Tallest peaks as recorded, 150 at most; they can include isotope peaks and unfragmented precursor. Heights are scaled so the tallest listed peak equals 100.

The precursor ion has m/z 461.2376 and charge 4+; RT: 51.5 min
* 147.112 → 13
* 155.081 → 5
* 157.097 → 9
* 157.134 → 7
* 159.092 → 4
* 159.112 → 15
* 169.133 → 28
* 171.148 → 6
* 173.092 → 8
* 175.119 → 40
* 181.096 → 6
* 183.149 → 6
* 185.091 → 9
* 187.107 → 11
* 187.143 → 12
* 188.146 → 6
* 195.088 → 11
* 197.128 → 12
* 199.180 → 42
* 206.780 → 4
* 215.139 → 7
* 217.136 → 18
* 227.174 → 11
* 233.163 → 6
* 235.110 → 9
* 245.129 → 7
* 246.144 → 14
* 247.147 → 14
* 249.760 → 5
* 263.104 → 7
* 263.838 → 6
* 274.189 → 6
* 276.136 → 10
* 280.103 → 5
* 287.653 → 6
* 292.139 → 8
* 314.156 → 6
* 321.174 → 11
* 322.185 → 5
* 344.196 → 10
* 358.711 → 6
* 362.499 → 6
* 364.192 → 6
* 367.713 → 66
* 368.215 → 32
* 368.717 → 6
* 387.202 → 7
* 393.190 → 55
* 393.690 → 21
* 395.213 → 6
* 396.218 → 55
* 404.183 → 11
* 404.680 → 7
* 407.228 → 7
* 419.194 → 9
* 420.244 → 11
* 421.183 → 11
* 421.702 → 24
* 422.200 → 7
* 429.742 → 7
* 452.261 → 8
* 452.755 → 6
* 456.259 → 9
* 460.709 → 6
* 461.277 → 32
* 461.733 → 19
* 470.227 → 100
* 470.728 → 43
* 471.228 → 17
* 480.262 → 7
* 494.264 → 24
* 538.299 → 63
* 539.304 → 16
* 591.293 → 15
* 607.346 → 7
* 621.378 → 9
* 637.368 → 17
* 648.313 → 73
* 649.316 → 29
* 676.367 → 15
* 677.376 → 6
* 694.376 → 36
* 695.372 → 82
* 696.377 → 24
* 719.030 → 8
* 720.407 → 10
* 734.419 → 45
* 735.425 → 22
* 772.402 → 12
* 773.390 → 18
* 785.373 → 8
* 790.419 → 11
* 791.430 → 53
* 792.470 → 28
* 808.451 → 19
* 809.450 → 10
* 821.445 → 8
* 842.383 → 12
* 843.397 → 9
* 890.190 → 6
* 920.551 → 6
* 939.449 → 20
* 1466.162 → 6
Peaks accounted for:
  470.23 y(9)++
  648.31 y(6)+
  393.19 y(7)++
  470.73 y(9)++ M+1
  175.12 y(1)+
  649.32 y(6)+ M+1
  421.70 y(8)++
  393.69 y(7)++ M+1
  939.45 y(9)+
  773.39 b(7)-NH3+
  471.23 y(9)++ M+2
  591.29 y(5)+
  772.40 b(7)-H2O+
  421.18 y(3)+
  790.42 b(7)+
  785.37 y(7)+
  292.14 int PGH
  422.20 y(8)++ M+1
Peptide matches:
1. IKDFANTIPGHGGIMDR 99%
Modified residues: none
Elemental formula: C80H128N24O24S
Monoisotopic mass: 1840.9254 Da
Bond coverage: 8 of 16
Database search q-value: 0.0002
Observed mass: 1840.921 Da
Probably co-isolated: MPSLPSYK, charge 2, m/z 461.74; its peaks: y(1)+ 147.11, y(4)+ 494.26, y(5)+ 607.35, y(6)+ 694.38, y(7)+ 791.43

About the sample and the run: The sample was prepared from Homo sapiens. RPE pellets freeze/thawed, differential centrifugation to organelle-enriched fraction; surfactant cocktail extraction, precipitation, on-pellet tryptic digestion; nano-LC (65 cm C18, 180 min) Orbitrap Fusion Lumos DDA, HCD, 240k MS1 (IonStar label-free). Conditions of this sample: material: retinal pigment epithelium, organelle-enriched fraction; clinical group: early AMD (Minnesota Grading System stage 2). Protein digestion was performed with trypsin. MS/MS acquired on Orbitrap Fusion Lumos.